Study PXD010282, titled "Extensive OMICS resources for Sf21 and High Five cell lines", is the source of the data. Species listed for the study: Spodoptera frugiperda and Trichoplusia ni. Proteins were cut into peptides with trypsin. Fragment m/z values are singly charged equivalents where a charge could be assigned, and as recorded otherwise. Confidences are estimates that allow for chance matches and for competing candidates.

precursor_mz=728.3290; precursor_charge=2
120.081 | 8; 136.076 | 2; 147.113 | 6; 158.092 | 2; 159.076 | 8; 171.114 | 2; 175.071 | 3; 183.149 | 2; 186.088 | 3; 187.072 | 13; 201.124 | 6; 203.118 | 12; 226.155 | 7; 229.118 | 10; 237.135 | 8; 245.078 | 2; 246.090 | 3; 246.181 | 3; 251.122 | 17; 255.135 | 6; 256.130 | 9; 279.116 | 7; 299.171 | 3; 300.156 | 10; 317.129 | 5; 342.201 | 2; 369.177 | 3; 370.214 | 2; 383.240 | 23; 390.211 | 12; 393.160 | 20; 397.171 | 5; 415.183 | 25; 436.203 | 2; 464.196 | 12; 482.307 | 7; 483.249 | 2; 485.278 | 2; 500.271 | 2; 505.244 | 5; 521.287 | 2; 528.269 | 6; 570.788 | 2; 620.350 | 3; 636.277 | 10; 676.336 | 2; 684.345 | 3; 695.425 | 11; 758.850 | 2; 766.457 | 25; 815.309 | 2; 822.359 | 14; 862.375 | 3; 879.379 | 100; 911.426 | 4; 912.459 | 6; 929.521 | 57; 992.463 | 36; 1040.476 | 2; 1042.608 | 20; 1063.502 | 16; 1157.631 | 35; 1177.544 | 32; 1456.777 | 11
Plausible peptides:
#1 FMNAIGWMDQSR (confidence 99%)
PTMs: none; Elemental formula: C63H94N18O18S2; Calculated monoisotopic mass: 1454.6435 Da; Precursor mass error: -0.0 ppm; Explained intensity: 44%; Backbone bonds with an ion: 7 of 11; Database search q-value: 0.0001; Protein match: Ubiquinol-cytochrome-c reductase complex assembly factor 1 (LOC113506413, A0A7E5WW56); Protein's organism: Trichoplusia ni; Measured neutral mass: 1454.643 Da; Order not shown by the fragments: F1-M2, M8-D9, Q10-R12
Annotated peaks:
120.081  imm(F)
158.092  y1-NH3
171.114  int(IG)
186.088  int(NA)
246.090  int(MN)
251.122  a2
279.116  b2
299.171  int(NAI)
317.129  int(MNA)
390.211  y3
393.160  b3
436.203  a4
464.196  b4
636.277  y5
822.359  y6
879.379  y7
992.463  y8
1063.502  y9
1177.544  y10